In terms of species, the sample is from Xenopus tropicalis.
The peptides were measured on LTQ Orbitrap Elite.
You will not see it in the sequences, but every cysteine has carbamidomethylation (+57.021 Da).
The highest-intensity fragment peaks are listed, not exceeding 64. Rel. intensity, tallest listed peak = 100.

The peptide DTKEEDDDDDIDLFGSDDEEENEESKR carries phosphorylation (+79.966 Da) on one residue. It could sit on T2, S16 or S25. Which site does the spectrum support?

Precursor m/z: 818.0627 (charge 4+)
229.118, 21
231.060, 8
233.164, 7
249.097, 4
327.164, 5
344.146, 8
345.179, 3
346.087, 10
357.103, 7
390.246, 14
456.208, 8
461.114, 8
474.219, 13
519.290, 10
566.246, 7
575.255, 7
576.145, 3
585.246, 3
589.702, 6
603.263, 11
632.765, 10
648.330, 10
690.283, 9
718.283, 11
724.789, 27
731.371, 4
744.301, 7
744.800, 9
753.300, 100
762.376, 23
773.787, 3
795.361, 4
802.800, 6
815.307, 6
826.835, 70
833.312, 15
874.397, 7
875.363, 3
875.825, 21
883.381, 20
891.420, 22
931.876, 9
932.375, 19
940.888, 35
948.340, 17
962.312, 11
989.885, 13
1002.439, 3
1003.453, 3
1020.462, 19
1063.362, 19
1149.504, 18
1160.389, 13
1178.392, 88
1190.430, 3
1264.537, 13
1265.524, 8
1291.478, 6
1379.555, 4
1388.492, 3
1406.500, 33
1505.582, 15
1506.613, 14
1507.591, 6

Assigned site S16: DTKEEDDDDDIDLFGS(ph)DDEEENEESKR. y6 at 762.376, y7 at 891.420 and y8 at 1020.462 can be matched with the modification on S16, but not with it on S25. Checked against y14²⁺ at 875.825, b10 at 1178.392 and b12 at 1406.500: S16 fits, no fit for T2.

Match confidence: secure
Assignments: internal DI at 229.118, internal DD at 231.060, b3-H2O at 327.164, internal DDI at 344.146, b3 at 345.179, internal DDD at 346.087, y3 at 390.246, b4-H2O at 456.208, internal DDDD at 461.114, b4 at 474.219, y4 at 519.290, y9-H2O²⁺ at 566.246, y9²⁺ at 575.255, b5-H2O at 585.246, b10²⁺ at 589.702, b5 at 603.263, y10²⁺ at 632.765, y5 at 648.330, y11²⁺ at 690.283, b6 at 718.283, y12-H3PO4²⁺ at 724.789, y13-H3PO4²⁺ at 753.300, y6 at 762.376, y12²⁺ at 773.787, b7-H2O at 815.307, y14-H3PO4²⁺ at 826.835, b7 at 833.312, y7-NH3 at 874.397, y14²⁺ at 875.825, y15-H3PO4²⁺ at 883.381, y7 at 891.420, y15²⁺ at 932.375, y16-H3PO4²⁺ at 940.888, b8 at 948.340, y16²⁺ at 989.885, y8-H2O at 1002.439, y8-H2O+i at 1003.453, y8 at 1020.462, b9 at 1063.362, y9 at 1149.504, b10-H2O at 1160.389, b10 at 1178.392, y10 at 1264.537, y10+i at 1265.524, b11 at 1291.478, y11 at 1379.555, b12-H2O at 1388.492, b12 at 1406.500, y13-H3PO4 at 1505.582